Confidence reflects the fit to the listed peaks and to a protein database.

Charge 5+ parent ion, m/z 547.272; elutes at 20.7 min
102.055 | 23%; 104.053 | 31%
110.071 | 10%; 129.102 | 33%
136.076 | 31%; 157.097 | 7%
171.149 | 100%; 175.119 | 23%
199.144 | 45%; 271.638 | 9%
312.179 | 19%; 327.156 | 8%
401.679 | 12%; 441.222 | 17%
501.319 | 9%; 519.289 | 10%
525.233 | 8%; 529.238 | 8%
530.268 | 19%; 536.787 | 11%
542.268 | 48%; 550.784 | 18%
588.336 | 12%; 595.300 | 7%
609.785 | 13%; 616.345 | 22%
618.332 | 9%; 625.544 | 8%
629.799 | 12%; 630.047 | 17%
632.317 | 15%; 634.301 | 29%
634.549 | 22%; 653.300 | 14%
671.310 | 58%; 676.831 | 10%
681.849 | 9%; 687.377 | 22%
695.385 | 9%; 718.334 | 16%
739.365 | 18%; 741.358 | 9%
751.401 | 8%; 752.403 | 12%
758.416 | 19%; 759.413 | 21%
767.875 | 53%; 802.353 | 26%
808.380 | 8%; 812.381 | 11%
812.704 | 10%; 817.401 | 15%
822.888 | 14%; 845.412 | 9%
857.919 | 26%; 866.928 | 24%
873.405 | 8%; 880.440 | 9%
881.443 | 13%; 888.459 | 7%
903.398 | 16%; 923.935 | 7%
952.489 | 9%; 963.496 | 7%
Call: VVVLDRPNPNGHYVDGPTMETEHR
Reliability: 90%
Mods: none; Calculated mass: 2731.3136 Da; Explained intensity: 44%; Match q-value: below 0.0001; Source protein: Uncharacterized conserved protein UCP016719 (Celly_2202, F0RFP8); Protein's organism: Cellulophaga lytica; Order not shown by the fragments: L4-D15, G16-P17
Peak identities: 175.119 (y1+); 312.179 (y2+); 441.222 (y3+); 542.268 (y4+); 271.638 (y4++); 671.310 (y5+); 802.353 (y6+); 401.679 (y6++); 903.398 (y7+); 529.238 (y9++); 812.381 (y21+++); 199.144 (b2+); 653.300 (y5-H2O+); 327.156 (y5-H2O++); 171.149 (a2+); 102.055 (E immonium); 104.053 (M immonium); 110.071 (H immonium); 136.076 (Y immonium)

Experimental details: The study covers Cellulophaga lytica and Pseudosulfitobacter pseudonitzschiae. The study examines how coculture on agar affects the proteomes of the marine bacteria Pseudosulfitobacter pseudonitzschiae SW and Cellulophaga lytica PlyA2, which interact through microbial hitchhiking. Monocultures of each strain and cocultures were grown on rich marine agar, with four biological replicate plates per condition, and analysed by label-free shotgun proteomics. The sample: material: cells from agar colonies; medium: RMAR agar (1.2% agar). The proteins were cleaved with trypsin. Spectra from Orbitrap Exploris 480, fragmentation method HCD.